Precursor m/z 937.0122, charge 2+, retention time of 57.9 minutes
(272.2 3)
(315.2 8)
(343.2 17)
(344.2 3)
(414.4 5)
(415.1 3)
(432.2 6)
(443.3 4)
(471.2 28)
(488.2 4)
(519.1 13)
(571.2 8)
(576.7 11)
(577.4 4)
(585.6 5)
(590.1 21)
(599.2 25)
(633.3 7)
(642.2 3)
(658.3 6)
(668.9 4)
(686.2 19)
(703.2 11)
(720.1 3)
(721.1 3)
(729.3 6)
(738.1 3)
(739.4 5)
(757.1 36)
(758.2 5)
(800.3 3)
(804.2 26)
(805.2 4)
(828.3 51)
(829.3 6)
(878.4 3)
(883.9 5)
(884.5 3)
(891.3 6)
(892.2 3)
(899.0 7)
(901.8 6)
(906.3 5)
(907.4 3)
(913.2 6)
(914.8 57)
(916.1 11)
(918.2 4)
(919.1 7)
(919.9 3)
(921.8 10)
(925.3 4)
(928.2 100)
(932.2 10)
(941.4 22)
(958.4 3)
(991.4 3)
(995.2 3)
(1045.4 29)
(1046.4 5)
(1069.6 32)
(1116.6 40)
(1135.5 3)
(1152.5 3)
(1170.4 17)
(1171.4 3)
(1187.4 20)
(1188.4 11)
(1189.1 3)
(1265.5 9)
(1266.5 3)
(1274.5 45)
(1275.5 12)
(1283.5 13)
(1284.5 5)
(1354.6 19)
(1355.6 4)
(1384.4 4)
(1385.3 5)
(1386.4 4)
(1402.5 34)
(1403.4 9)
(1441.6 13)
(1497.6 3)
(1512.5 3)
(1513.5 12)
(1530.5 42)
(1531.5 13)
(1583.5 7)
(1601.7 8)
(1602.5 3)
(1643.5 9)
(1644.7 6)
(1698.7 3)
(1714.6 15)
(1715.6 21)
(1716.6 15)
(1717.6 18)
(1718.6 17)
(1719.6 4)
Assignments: 432.2 = y3 | 519.1 = y4 | 590.1 = y5 | 703.2 = y6 | 804.2 = y7 | 932.2 = y8 | 1045.4 = y9 | 1116.6 = y10 | 1187.4 = y11 | 1274.5 = y12 | 1402.5 = y13 | 1530.5 = y14 | 343.2 = b1 | 471.2 = b2 | 599.2 = b3 | 686.2 = b4 | 828.3 = b6 | 941.4 = b7 | 1069.6 = b8 | 1283.5 = b10 | 1354.6 = b11 | 1441.6 = b12 | 1601.7 = b13 | 1698.7 = b14 | 1512.5 = y14-18 | 1513.5 = y14-17 | 1152.5 = b9-18 | 1265.5 = b10-18 | 315.2 = a1 | 443.3 = a2 | 571.2 = a3 | 658.3 = a4 | 729.3 = a5 | 800.3 = a6 | 1170.4 = b9 or y11-17 | 928.2 = prec-18^2 | 805.2 = y7 13C | 829.3 = b6 13C | 1046.4 = y9 13C | 1188.4 = y11 13C | 1275.5 = y12 13C | 1284.5 = b10 13C | 1355.6 = b11 13C | 1403.4 = y13 13C | 1531.5 = y14 13C | 1602.5 = b13 13C
Likeliest peptide: [+229.1629]-LQQSAALQTLASC[+57.0215]PR
Conf.: 0.99
Precursor error: +0.4 ppm
Matched intensity: 67%
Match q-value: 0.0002
Source protein: Geranylgeranyl transferase type-2 subunit alpha (Rabggta, Q9JHK4)
Protein positions: 520-534
Protein's organism: Mus musculus
Measured neutral mass: 1872.010 Da
Order not shown by the fragments: none

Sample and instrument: Derived from Mus musculus. The proteins had been digested by trypsin. The data were collected using CID fragmentation. Low-resolution MS/MS; allow 0.5 m/z on fragment masses.